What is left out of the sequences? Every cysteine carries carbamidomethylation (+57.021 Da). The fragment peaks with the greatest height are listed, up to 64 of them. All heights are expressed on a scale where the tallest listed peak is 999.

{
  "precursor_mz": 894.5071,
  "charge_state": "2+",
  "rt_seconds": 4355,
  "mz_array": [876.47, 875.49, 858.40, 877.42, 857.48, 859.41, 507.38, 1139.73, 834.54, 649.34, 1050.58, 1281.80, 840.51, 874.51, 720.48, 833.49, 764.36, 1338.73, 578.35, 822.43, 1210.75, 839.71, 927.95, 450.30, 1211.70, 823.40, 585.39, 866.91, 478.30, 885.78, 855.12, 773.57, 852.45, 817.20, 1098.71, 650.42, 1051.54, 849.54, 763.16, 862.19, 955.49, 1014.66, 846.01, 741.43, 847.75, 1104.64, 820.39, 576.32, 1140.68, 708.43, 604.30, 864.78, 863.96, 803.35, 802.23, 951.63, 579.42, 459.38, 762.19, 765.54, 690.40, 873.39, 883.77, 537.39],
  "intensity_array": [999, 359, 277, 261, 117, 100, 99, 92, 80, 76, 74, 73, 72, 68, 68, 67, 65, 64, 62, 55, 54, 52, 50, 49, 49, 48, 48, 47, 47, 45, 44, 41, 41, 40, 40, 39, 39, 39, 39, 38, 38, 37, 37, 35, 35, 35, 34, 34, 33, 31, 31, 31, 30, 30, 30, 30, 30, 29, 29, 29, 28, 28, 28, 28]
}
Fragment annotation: 450.30 y4; 507.38 y5; 578.35 y6; 649.34 y7; 720.48 y8; 833.49 y9; 1104.64 y12; 585.39 b6; 741.43 b8; 1139.73 b12; 1210.75 b13; 1281.80 b14; 1338.73 b15; 1050.58 b11-H2O; 579.42 y6+i; 650.42 y7+i; 1051.54 b11-H2O+i; 1140.68 b12+i; 1211.70 b13+i
Peptide call: [+42.0106]-ATTVVAVGLTIAAAGFAGR (99%)
Modified residues: acetylation on the N-terminus
Calculated monoisotopic mass: 1786.9941 Da
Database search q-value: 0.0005
From protein: Mitochondrial import inner membrane translocase subunit TIM14 (DNAJC19, A0A9L0RVC3)
Residues: 5-23
Taxon: Equus caballus

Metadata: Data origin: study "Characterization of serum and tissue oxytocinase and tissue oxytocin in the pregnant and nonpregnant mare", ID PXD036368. Sample: Equus caballus. Digestion enzyme: trypsin. These spectra were measured on Orbitrap Fusion. Low-resolution MS/MS; allow 0.5 m/z on fragment masses.